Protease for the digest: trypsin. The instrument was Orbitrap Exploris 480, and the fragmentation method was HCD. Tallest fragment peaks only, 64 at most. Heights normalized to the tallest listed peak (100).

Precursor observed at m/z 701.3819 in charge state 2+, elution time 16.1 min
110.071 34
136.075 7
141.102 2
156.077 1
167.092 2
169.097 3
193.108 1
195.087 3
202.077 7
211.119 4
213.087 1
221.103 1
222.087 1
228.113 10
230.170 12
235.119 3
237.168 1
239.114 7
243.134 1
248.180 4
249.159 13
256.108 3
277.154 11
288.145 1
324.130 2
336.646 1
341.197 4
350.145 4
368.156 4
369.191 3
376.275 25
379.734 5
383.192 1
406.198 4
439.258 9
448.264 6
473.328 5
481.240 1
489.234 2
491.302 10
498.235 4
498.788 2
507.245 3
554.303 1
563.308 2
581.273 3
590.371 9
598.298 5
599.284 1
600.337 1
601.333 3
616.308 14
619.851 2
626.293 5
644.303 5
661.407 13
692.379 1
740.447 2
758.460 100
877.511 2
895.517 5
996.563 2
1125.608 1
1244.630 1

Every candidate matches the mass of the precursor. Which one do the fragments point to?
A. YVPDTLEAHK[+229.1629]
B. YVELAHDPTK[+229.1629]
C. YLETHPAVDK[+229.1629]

C
Matched b and y ions: 2 for A, 2 for B and 17 for C.

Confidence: 99%
Fragment matches: 376.275 = y1, 491.302 = y2, 590.371 = y3, 661.407 = y4, 758.460 = y5, 379.734 = y5(2+), 895.517 = y6, 448.264 = y6(2+), 996.563 = y7, 498.788 = y7(2+), 1125.608 = y8, 563.308 = y8(2+), 619.851 = y9(2+), 277.154 = b2, 406.198 = b3, 507.245 = b4, 644.303 = b5, 740.447 = y5-18, 877.511 = y6-18, 439.258 = y6-18(2+), 554.303 = y8-18(2+), 489.234 = b4-18, 626.293 = b5-18, 249.159 = a2, 616.308 = a5, 692.379 = p-18(2+), 141.102 = int. PA-28, 169.097 = int. PA, 211.119 = int. TH-28, 221.103 = int. TH-18, 235.119 = int. HP, 239.114 = int. TH, 243.134 = int. LE, 350.145 = int. ETH-18, 368.156 = int. ETH, 383.192 = int. PAVD, 481.240 = int. LETH, 110.071 = imm. H, 136.075 = imm. Y, 230.170 = tag ion